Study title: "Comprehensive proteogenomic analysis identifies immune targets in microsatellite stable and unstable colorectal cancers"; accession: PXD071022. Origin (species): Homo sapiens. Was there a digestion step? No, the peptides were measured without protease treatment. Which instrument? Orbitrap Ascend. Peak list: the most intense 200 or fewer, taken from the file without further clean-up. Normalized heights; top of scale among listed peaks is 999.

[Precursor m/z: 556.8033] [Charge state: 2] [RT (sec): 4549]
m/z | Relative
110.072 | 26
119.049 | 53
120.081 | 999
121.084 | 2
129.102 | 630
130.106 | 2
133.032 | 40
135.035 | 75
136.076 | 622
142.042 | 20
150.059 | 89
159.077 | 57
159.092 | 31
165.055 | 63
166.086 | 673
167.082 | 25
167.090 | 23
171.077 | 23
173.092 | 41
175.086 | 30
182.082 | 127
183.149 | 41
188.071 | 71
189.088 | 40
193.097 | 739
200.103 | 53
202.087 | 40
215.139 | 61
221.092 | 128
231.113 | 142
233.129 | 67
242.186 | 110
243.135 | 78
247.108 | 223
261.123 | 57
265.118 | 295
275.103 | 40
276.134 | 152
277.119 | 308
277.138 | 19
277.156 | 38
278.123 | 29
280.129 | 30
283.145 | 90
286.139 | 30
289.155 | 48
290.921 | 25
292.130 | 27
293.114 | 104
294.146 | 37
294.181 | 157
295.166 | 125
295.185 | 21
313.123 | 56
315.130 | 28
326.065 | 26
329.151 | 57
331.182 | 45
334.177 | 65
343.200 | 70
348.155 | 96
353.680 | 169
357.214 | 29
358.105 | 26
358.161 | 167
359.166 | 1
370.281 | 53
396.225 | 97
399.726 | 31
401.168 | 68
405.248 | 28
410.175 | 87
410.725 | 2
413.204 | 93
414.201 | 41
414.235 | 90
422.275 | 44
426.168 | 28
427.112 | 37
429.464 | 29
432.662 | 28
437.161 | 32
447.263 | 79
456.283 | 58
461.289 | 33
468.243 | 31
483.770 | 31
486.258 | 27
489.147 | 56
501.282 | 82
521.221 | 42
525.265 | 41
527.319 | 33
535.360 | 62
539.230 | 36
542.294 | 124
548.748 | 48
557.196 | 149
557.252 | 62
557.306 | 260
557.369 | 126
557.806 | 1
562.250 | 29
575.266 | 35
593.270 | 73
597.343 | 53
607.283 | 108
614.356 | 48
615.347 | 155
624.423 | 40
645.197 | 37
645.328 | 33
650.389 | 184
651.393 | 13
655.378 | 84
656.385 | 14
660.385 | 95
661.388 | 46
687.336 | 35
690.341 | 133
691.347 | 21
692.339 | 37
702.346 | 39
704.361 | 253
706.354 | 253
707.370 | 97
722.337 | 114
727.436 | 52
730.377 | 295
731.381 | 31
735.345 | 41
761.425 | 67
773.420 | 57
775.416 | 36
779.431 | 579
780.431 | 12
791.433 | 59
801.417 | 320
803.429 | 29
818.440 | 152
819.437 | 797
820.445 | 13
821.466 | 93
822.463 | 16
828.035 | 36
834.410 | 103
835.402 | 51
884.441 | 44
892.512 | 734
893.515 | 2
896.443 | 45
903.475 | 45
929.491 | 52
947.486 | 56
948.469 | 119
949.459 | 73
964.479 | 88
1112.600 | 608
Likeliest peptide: GYIEDLKKF
Reliability: 99%
Close rivals: n/a
PTMs: none
Calculated mass: 1111.5914 Da
Precursor mass error: +0.6 ppm
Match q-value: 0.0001
Source protein: Sodium/potassium-transporting ATPase subunit beta-3 (ATP1B3, P54709)
Order taken from the database: G1-Y2
Explained peaks:
m/z 120.08: imm F
m/z 193.10: a(2)+
m/z 892.51: y(7)+
m/z 166.09: y(1)+
m/z 136.08: imm Y
m/z 1112.60: precursor+
m/z 779.43: y(6)+
m/z 801.42: b(7)-H2O+
m/z 650.39: y(5)+
m/z 358.16: int IED
m/z 294.18: y(2)+
m/z 221.09: b(2)+
m/z 242.19: int LK
m/z 243.14: int IE
m/z 761.43: y(6)-H2O+
m/z 334.18: b(3)+
m/z 535.36: y(4)+
m/z 215.14: int IE-CO
m/z 370.28: int LKK
m/z 422.28: y(3)+
m/z 521.22: int YIED
m/z 277.16: y(2)-NH3+
m/z 357.21: int DLK
m/z 405.25: y(3)-NH3+
m/z 486.26: int EDLK
m/z 167.09: y(1)+ isotope
m/z 295.19: y(2)+ isotope
m/z 651.39: y(5)+ isotope
m/z 780.43: y(6)+ isotope
m/z 121.08: imm F isotope
m/z 893.52: y(7)+ isotope
m/z 359.17: int IED isotope